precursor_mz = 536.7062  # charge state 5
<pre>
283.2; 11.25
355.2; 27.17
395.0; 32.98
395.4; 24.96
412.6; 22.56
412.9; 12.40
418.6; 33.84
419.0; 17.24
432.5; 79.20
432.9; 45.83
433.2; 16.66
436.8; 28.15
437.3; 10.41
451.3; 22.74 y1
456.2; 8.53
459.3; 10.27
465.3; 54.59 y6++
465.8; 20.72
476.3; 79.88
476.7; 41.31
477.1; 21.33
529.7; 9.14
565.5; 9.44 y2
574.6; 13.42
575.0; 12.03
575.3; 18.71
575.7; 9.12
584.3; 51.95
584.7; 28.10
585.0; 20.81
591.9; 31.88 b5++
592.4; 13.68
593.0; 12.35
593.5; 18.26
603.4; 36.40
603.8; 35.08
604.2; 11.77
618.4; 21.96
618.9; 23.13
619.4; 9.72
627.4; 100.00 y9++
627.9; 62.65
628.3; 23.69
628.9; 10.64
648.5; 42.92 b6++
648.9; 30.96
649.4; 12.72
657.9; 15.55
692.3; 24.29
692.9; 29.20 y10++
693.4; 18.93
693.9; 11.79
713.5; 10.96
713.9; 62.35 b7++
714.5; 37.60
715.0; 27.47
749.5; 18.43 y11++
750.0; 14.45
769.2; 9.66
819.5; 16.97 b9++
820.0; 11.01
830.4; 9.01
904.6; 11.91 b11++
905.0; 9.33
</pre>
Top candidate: [+304.2054]-FK[+304.2054]GQILMPNIGYGSNK[+304.2054], probability 99%
PTMs: an iTRAQ 8-plex tag on the N-terminus, an iTRAQ 8-plex tag on K2 and an iTRAQ 8-plex tag on K16
Molecular formula: C101[13C]21H199N30[15N]3O31S
Monoisotopic mass: 2678.5346 Da
Mass error: -14.9 ppm
Bond coverage: 8 of 15
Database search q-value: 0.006
Order not shown by the fragments: F1-I5, P8-N9, Y12-S14

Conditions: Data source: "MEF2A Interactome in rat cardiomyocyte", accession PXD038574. Sample organism: Rattus norvegicus. Experimental condition: strain: Sprague Dawley; material: primary neonatal cardiomyocytes; treatment: anti-Flag immunoprecipitation; medium: DMEM/F12 with 10% fetal bovine serum; mixed conditions: 3 Flag-MEF2A transfected and 3 non-transfected control IPs. The protease used was trypsin. Fragmentation: CID; instrument: Orbitrap Fusion. Expect fragment mass errors of up to 0.5 m/z.